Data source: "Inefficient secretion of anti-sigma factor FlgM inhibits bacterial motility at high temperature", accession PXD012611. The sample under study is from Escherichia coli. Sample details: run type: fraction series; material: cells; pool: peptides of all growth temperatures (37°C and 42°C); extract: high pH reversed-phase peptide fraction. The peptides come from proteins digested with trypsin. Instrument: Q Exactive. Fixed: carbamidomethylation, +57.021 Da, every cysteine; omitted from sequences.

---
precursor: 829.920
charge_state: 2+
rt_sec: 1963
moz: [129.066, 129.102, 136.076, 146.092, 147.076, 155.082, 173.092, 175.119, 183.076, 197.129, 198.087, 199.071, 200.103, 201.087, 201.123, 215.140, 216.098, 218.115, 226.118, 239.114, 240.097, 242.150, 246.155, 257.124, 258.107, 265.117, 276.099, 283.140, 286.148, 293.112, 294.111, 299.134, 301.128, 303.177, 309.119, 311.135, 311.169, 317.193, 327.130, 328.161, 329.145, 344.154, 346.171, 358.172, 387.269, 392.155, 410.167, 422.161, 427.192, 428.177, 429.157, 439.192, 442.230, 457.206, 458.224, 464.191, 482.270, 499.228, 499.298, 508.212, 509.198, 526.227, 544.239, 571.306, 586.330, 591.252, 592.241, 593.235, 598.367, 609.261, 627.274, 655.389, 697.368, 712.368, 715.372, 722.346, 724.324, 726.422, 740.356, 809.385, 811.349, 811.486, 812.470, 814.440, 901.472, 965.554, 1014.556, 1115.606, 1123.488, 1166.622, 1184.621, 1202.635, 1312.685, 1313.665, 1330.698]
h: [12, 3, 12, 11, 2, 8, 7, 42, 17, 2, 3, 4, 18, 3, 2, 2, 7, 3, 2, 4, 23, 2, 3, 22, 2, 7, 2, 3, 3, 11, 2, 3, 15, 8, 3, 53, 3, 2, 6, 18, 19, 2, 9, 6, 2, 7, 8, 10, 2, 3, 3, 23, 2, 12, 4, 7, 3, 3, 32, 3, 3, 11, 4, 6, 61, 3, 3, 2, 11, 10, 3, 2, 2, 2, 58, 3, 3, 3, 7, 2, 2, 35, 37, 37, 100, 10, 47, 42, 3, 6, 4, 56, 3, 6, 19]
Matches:
* EAQQSTLSVESPVQR | 99%
Molecular formula: C68H115N21O27 | Share of listed intensity explained: 68% | Cleavages seen: 12 of 14 | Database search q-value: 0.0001 | Organism: Escherichia coli | Observed mass: 1657.825 Da
Labelled peaks: 901.472 [y8], 586.330 [y5], 715.372 [y6], 1202.635 [y11], 311.135 [b3-H2O], 1014.556 [y9], 175.119 [y1], 1115.606 [y10], 814.440 [y7], 499.298 [y4], 439.192 [b4-H2O], 257.124 [int. QQ], 1330.698 [y12], 329.145 [b3], 200.103 [int. AQ], 328.161 [int. AQQ], 183.076 [b2-H2O], 457.206 [b4], 526.227 [b5-H2O], 303.177 [y2], 173.092 [a2], 216.098 [int. QS], 740.356 [b7-H2O], 1313.665 [y12-NH3], 544.239 [b5], 1184.621 [y11-H2O], 201.087 [b2], 482.270 [y4-NH3], 627.274 [b6-H2O], 1312.685 [y12-H2O], 198.087 [int. QS-H2O], 286.148 [y2-NH3], 697.368 [y6-H2O], 201.123 [int. LS], 215.140 [int. TL], 344.154 [int. QQS], 442.230 [y8-H2O^2+], 197.129 [int. PV]